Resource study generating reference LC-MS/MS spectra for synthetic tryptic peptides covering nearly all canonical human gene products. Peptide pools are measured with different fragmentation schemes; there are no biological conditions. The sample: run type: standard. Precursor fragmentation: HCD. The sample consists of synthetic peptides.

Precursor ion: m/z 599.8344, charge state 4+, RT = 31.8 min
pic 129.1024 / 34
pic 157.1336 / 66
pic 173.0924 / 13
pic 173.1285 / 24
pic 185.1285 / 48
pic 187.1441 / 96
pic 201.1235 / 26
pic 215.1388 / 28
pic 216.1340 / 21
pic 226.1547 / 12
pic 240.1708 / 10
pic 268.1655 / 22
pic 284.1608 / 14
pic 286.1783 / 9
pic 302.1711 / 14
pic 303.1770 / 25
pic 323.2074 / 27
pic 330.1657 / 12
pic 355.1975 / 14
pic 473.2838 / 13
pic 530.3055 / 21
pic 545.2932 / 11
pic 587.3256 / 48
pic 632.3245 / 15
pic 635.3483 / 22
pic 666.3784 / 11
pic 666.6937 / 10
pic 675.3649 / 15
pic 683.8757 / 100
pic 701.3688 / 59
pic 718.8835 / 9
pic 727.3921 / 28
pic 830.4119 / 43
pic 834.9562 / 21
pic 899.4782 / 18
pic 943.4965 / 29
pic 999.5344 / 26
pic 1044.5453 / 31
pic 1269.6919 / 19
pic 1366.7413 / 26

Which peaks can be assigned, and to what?
157.1336 a2+, 173.0924 int AT, 173.1285 int IS-CO, 185.1285 b2+, 187.1441 int TI-CO, 201.1235 int IS, 215.1388 int TI, 216.1340 int SK, 226.1547 int PK, 268.1655 b3-H2O+, 284.1608 int TIS-H2O, 286.1783 b3+, 302.1711 int TIS, 303.1770 y3+, 323.2074 int PPK, 330.1657 int SLE, 473.2838 y5+, 530.3055 y6+, 587.3256 y7+, 635.3483 y13++, 666.3784 int PPKTLE, 666.6937 y20+++, 675.3649 y14-NH3++, 683.8757 y14++, 701.3688 y8+, 718.8835 y15-NH3++, 727.3921 y15++, 830.4119 y9+, 834.9562 y17++, 899.4782 y18++, 943.4965 y10+, 999.5344 y20++, 1044.5453 y11+, 1269.6919 y13+, 1366.7413 y14+

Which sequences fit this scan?
#1 IATISLESKSPPKTLENGGGLAGR 0.99

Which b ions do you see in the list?
b2 and b3.

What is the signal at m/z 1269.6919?
At m/z 1269.6919 the ion is y13+, which denotes the last 13 residues (PKTLENGGGLAGR), charge 1+.

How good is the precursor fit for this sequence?
Compared with the calculated m/z (599.8340), the error amounts to +0.6 ppm.

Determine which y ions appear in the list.
y3, y5, y6, y7, y8, y9, y10, y11, y13, y14, y15, y17, y18 and y20.